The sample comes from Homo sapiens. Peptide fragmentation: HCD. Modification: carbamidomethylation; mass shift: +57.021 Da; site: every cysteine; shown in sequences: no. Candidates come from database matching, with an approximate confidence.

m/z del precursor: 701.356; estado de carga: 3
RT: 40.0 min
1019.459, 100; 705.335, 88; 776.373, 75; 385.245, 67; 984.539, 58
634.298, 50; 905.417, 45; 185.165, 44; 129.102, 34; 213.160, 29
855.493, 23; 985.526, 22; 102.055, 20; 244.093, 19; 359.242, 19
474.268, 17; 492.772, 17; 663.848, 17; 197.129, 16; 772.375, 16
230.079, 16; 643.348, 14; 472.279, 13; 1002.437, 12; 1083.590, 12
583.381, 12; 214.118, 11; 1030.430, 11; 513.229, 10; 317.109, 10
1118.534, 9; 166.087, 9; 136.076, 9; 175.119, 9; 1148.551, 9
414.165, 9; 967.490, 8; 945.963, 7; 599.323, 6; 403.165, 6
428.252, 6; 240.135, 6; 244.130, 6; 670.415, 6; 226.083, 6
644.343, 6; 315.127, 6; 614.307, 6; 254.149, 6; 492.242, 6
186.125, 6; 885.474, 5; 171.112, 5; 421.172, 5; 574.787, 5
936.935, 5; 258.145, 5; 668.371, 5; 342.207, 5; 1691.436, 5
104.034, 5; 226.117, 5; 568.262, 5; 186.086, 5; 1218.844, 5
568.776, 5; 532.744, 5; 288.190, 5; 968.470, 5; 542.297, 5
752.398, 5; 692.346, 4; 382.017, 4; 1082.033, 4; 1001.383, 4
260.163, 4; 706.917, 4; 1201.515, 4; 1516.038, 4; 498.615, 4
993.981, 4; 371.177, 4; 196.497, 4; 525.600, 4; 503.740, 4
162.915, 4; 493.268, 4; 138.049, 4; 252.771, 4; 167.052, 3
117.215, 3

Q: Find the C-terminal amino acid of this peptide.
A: R, arginine.

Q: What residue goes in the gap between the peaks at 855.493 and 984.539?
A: That is a gap of 129.046, so it matches glutamate (E) (residue mass 129.043).

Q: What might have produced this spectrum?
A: VLEKISGQEVNEAACDIAR (high)

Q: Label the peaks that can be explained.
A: 175.119 -> y1 | 359.242 -> y3 | 474.268 -> y4 | 634.298 -> y5 | 705.335 -> y6 | 776.373 -> y7 | 905.417 -> y8 | 1019.459 -> y9 | 1118.534 -> y10 | 213.160 -> b2 | 583.381 -> b5 | 670.415 -> b6 | 855.493 -> b8 | 428.252 -> b8(2+) | 984.539 -> b9 | 492.772 -> b9(2+) | 599.323 -> b11(2+) | 663.848 -> b12(2+) | 1002.437 -> y9-NH3 | 936.935 -> y17-NH3(2+) | 185.165 -> a2 | 186.086 -> int. GQ | 186.125 -> int. VN-CO | 214.118 -> int. VN | 226.083 -> int. NE-H2O | 240.135 -> int. EK-H2O | 244.093 -> int. NE | 258.145 -> int. EK | 102.055 -> immonium E

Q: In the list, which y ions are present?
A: y1, y3, y4, y5, y6, y7, y8, y9 and y10.